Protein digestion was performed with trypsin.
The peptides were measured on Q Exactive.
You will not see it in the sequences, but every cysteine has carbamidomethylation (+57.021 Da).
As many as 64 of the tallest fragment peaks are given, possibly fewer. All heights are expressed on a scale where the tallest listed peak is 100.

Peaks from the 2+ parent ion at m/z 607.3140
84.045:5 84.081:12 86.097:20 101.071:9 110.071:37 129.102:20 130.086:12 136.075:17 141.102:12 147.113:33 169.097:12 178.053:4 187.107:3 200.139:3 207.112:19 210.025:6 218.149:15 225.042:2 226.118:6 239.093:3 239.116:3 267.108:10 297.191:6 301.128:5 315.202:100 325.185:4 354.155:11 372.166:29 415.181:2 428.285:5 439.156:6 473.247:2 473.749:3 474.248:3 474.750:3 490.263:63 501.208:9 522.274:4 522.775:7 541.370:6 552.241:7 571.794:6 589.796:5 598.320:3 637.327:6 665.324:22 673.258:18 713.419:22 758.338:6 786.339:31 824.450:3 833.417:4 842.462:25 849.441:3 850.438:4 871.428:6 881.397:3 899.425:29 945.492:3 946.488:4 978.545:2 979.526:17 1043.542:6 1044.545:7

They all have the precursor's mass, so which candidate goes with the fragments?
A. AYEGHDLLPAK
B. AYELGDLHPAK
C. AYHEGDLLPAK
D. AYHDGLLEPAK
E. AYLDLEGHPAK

Candidate C.

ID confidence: 99%
Assignments:
* 84.05 = immonium E-H2O
* 84.08 = immonium K-NH3
* 86.10 = immonium L/I
* 110.07 = immonium H
* 129.10 = y1-H2O
* 130.09 = y1-NH3
* 136.08 = immonium Y
* 141.10 = internal PA-CO
* 147.11 = y1
* 169.10 = internal PA
* 200.14 = y2-H2O
* 207.11 = a2
* 218.15 = y2
* 239.12 = internal HE-CO
* 267.11 = internal HE
* 297.19 = y3-H2O
* 301.13 = internal YH
* 315.20 = y3
* 354.16 = b3-H2O
* 372.17 = b3
* 415.18 = internal EGDL
* 428.29 = y4
* 439.16 = internal HEGD
* 490.26 = y9^2+
* 501.21 = b4
* 541.37 = y5
* 571.79 = y10^2+
* 673.26 = b6
* 713.42 = y7
* 786.34 = b7
* 824.45 = y8-H2O
* 842.46 = y8
* 871.43 = a8
* 899.43 = b8
* 979.53 = y9